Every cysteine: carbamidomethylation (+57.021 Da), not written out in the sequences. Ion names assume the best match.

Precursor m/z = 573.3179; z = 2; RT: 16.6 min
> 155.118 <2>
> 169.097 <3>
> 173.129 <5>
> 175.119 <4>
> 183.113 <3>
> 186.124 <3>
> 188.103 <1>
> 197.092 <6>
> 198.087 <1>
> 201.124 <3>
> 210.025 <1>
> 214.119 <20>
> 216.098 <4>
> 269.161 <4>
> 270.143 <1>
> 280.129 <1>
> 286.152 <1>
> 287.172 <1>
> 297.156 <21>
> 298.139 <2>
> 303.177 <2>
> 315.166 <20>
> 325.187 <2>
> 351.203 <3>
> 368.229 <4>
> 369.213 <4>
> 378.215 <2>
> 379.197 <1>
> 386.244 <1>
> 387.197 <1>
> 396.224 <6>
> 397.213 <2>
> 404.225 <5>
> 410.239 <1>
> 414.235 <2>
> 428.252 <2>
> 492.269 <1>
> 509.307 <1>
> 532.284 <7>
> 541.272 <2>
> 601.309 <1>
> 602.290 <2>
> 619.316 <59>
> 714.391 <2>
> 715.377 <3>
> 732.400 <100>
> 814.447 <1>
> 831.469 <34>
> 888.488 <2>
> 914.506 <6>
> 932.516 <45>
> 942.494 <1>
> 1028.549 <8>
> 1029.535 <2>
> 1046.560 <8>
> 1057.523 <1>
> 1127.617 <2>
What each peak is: 175.119: y1 +R; 303.177: y2 +Q; 404.225: y3 +T; 532.284: y4 +Q; 619.316: y5 +S; 732.400: y6 +I; 831.469: y7 +V; 932.516: y8 +T; 1046.560: y9 +N; 214.119: b2 +VN; 315.166: b3 +T; 414.235: b4 +V; 286.152: y2-17; 387.197: y3-17; 601.309: y5-18; 602.290: y5-17; 714.391: y6-18; 715.377: y6-17; 814.447: y7-17; 914.506: y8-18; 1028.549: y9-18; 1029.535: y9-17; 197.092: b2-17; 297.156: b3-18; 298.139: b3-17; 396.224: b4-18; 397.213: b4-17; 509.307: b5-18; 186.124: a2; 287.172: a3; 173.129: int. TV-28; 183.113: int. TV-18; 188.103: int. NT-28; 198.087: int. NT-18; 201.124: int. TV; 216.098: int. NT; 428.252: int. NTVI
Best candidate: VNTVISQTQR (0.99)
PTMs: none
Explained intensity: 91%
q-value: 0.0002
Measured neutral mass: 1144.621 Da
Stretches of unproven order: none

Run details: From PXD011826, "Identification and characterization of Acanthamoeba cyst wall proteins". This sample is of Acanthamoeba castellanii str. Neff origin. Conditions of this sample: strain: Neff; material: purified mature cyst walls. enzyme=trypsin.